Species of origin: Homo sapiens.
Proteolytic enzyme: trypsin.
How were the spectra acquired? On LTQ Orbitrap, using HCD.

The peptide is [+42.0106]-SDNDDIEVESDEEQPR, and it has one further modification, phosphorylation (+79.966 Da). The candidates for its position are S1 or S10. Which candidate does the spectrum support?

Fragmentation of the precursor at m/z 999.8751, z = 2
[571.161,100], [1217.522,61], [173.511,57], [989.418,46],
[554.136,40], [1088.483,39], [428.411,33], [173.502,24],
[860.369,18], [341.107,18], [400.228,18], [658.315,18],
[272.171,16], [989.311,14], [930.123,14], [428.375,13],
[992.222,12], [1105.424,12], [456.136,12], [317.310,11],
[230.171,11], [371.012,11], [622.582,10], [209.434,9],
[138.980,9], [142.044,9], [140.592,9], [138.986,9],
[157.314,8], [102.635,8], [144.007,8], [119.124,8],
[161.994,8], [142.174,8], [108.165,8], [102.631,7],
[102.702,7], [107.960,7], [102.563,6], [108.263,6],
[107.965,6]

Modification site S1, peptide [+42.0106]-S[+79.9663]DNDDIEVESDEEQPR. The ions y8 at 989.418, y9 at 1088.483 and y10 at 1217.522 fit S1 and not S10.

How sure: 99%
Explained peaks:
ion	m/z
y2	272.171
b3-H3PO4	341.107
y3	400.228
b4-H3PO4	456.136
b5-H3PO4	571.161
y5	658.315
y7	860.369
y8	989.418
y9	1088.483
y10	1217.522